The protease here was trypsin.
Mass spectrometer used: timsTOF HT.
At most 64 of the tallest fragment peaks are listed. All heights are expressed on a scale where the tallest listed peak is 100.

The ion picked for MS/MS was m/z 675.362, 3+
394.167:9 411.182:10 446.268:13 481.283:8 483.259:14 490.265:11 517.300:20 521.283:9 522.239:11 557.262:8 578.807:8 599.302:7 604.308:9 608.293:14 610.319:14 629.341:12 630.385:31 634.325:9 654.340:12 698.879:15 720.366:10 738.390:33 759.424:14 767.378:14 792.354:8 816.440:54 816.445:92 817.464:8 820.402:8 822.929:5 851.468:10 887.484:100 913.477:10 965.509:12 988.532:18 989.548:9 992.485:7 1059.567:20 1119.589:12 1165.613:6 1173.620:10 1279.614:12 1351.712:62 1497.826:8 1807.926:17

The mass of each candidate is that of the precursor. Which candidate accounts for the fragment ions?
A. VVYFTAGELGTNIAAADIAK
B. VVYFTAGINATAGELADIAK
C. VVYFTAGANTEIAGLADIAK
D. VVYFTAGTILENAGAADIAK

The answer is B, VVYFTAGINATAGELADIAK.

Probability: 99%
Peak assignments:
y4	446.268
y5	517.300
y11-H2O++	521.283
y12-NH3++	578.807
b5	610.319
y6	630.385
y15-H2O++	698.879
b7-H2O	720.366
b7	738.390
y7	759.424
y8	816.445
y17-H2O++	822.929
b8	851.468
y9	887.484
y18++	913.477
b9	965.509
y10	988.532
y11	1059.567
b11-H2O	1119.589
y12	1173.620
y18-H2O	1807.926